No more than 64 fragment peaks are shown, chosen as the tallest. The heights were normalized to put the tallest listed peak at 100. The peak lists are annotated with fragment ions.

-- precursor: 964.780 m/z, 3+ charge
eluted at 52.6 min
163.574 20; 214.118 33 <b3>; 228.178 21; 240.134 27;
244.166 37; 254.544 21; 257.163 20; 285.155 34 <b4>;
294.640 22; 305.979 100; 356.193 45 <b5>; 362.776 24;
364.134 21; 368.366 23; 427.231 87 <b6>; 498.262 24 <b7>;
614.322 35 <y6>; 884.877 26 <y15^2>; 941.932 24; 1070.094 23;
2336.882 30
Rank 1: AAAAAAAAAGEAINPTYYDC[+57.0215]HFAPEVGGR
Probability: 90%
Modified residues: carbamidomethylation on C20 | Chemical formula: C126H186N36O41S | Monoisotopic mass: 2891.3297 Da | Taxon: Homo sapiens | Stretches of unproven order: A8-N14, P15-A23, P24-R29

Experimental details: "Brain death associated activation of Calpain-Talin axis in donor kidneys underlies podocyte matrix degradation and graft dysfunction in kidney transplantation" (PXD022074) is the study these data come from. Source species: Homo sapiens. Sample details: run type: fraction series; material: kidney cortex biopsy, pooled; fraction: gel slice 16. Proteolytic enzyme: trypsin. Acquired on Q Exactive HF.